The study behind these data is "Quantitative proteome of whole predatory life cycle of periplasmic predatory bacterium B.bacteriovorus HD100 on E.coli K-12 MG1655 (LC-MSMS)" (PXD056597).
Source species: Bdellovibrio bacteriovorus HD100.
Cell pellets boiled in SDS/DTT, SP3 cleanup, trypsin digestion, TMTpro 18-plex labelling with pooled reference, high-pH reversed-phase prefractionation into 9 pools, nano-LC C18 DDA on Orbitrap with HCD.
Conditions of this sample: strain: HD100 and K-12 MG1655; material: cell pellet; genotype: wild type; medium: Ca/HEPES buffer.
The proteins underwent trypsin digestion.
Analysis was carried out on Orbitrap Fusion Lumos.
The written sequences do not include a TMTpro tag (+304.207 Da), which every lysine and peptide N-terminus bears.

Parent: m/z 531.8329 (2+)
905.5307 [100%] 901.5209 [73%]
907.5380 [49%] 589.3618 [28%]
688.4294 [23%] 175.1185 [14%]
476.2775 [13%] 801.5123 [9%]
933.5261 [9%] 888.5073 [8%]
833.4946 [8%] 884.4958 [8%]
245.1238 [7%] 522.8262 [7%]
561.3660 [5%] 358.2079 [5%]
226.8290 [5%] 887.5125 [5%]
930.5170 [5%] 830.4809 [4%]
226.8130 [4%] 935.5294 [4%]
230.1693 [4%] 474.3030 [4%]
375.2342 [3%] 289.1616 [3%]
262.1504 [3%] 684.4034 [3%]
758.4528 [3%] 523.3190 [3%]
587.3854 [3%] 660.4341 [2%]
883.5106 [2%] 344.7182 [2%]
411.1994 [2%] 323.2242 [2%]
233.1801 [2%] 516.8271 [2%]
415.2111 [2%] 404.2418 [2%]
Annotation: y1+ +R (175.1185); y2+ +S (262.1504); y3+ +L (375.2342); y4+ +V (474.3030); y5+ +I (587.3854); b2+ +GN (476.2775); b3+ +I (589.3618); b4+ +V (688.4294); b5+ +L (801.5123); y2-NH3+ (245.1238); y3-NH3+ (358.2079); y6-NH3+ (684.4034); a3+ (561.3660); a4+ (660.4341); precursor-H2O++ (522.8262); precursor-NH3++ (523.3190)
Top candidate: GNIVLSR [99%]
Modified residues: only the fixed ones | Elemental formula: C40[13C]7H84N12[15N]2O13 | Monoisotopic mass: 1061.6518 Da | Mass error: -0.5 ppm | Bond coverage: 5 of 6 | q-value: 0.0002 | From protein: Small ribosomal subunit protein bS1 (rpsA, Q6MP05) | Protein positions: 197-203 | Organism: Bdellovibrio bacteriovorus | Neutral mass: 1061.651 Da | Residues the ladder does not order: G1-N2